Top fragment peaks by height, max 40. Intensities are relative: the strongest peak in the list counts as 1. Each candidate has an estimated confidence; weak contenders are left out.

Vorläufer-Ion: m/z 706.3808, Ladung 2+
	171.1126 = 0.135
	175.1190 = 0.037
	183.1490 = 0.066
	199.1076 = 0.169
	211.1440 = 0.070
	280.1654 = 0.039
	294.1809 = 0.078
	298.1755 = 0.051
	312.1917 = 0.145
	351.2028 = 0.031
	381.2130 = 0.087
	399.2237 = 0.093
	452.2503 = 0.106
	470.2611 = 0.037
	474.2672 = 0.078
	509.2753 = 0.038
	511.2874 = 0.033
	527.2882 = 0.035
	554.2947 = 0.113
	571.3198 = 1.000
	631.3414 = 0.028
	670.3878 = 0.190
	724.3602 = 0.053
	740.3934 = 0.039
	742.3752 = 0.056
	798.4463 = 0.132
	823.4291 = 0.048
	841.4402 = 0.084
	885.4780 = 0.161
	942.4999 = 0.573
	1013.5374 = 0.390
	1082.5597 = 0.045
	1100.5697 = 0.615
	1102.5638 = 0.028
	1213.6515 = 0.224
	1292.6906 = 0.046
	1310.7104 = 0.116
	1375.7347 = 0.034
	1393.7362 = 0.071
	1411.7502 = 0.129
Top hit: TPLSAGSQVPPTTR
Conf.: confident, 99%
Not ruled out: -
Mods: none | Formula: C60H102N18O21 | Calculated mass: 1410.7467 Da | Precursor error: +0.3 ppm | Matched intensity: 95% | Order taken from the database: P11-T13
Fragment annotation: [(171.1126, "a2"), (175.1190, "y1"), (183.1490, "int(PL-CO)"), (199.1076, "b2"), (211.1440, "int(PL)"), (280.1654, "int(PLS-H2O)"), (294.1809, "b3-H2O"), (298.1755, "int(PLS)"), (312.1917, "b3"), (381.2130, "b4-H2O"), (399.2237, "b4"), (452.2503, "b5-H2O"), (470.2611, "b5"), (474.2672, "y4"), (509.2753, "b6-H2O"), (554.2947, "y5-NH3"), (571.3198, "y5"), (670.3878, "y6"), (724.3602, "b8-H2O"), (742.3752, "b8"), (798.4463, "y7"), (823.4291, "b9-H2O"), (841.4402, "b9"), (885.4780, "y8"), (942.4999, "y9"), (1013.5374, "y10"), (1082.5597, "y11-H2O"), (1100.5697, "y11"), (1213.6515, "y12"), (1292.6906, "y13-H2O"), (1310.7104, "y13"), (1411.7502, "prec")]

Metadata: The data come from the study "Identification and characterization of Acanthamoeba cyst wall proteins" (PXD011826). Taxon: Acanthamoeba castellanii str. Neff. Recorded for this sample: strain: Neff; material: purified mature cyst walls. The proteins had been digested by trypsin.